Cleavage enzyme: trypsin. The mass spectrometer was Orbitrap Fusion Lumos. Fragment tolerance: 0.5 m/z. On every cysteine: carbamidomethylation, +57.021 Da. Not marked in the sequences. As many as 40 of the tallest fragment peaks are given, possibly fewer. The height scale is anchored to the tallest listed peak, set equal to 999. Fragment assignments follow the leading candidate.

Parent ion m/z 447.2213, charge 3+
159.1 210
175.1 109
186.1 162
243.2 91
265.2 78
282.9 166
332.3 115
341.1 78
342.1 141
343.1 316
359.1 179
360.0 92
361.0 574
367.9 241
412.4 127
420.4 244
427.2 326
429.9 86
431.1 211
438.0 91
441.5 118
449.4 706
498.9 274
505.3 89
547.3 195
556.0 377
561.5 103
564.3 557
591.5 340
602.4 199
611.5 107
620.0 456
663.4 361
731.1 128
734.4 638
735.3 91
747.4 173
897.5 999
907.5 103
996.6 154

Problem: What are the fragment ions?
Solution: y1+ +R at 175.1, y3+ +HD at 427.2, y4+ +H at 564.3, y4++ at 282.9, y5+ +V at 663.4, y5++ at 332.3, y6+ +A at 734.4, y6++ at 367.9, y7+ +Y at 897.5, y7++ at 449.4, y8+ +V at 996.6, y8++ at 498.9, y9++ +N at 556.0, y10++ +A at 591.5, y11++ +G at 620.0, b2+ +TG at 159.1, p-H2O+++ at 441.5, y6+ iso1 at 735.3

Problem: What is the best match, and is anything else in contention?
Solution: TGANVYAVHHDR (0.99)